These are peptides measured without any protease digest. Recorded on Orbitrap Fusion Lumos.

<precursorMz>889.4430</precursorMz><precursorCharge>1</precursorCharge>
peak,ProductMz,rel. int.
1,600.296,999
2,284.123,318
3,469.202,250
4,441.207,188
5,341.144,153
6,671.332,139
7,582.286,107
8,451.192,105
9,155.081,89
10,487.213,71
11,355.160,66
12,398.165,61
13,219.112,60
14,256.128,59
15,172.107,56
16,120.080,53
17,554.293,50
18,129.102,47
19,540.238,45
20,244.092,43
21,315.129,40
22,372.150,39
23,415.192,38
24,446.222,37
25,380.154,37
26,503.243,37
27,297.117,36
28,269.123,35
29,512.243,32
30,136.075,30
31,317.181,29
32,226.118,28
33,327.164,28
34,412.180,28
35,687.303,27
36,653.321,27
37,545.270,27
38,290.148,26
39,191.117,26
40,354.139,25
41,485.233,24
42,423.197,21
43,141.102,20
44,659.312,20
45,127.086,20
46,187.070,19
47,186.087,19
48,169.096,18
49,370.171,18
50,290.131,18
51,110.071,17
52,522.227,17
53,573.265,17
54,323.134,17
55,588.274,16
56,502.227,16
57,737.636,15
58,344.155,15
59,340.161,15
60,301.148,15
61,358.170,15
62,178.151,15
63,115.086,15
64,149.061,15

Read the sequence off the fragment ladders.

From precursor m/z 889.4430 and charge 1+, the neutral mass comes to 888.436 Da.

y fragments, read from the C-terminus, starting with one water and one proton (19.018):
y? 317.181: +298.163 = residues left unassigned
y? 446.222: +129.041 = E
y? 503.243: +57.021 = G
y? 600.296: +97.053 = P
y? 671.332: +71.036 = A
Last y ion to whole peptide (MH+): 218.11 = a gap that fits A + F (order open)

b ladder from the N-terminus, baseline proton = 1.007:
b2 219.112: +218.105 = a gap that fits A + F (order open)
b3 290.148: +71.036 = A
b? 573.265: +283.117 = a gap that fits P + W (order open)
b? 687.303: +114.038 = perhaps N, or G + G
Spacing between the final b ion and MH+ minus water: 184.13 = a gap that fits A + L/I (order open)

Putting the steps together: <gap 218.105>APGE<gap 114.038><gap 184.13>. This is not a full sequence.

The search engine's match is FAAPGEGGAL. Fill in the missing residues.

FA accounts for the 218.105 gap (calc. 218.106).
GG accounts for the 114.038 gap (calc. 114.043).
AL accounts for the 184.13 gap (calc. 184.121).
Calculated mass 888.434 Da; observed 888.436 Da.

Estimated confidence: 99%
Assigned peaks: y_7 at 600.296, internal-PGE at 284.123, internal-PGEGGA at 469.202, internal-PGEG at 341.144, y_8 at 671.332, y_7-H2O at 582.286, internal-PG at 155.081, internal-APGE at 355.160, internal-PGEGG at 398.165, b_2 at 219.112, immonium F at 120.080, internal-GEG at 244.092, internal-EGGA at 315.129, y_5 at 446.222, y_6 at 503.243, y_4 at 317.181, internal-APG at 226.118, b_8 at 687.303, y_8-H2O at 653.321, a_6 at 545.270, b_3 at 290.148, a_2 at 191.117, y_6-H2O at 485.233, internal-AP-CO at 141.102, a_8 at 659.312, internal-PG-CO at 127.086, internal-GE at 187.070, internal-GGA at 186.087, internal-AP at 169.096, b_6 at 573.265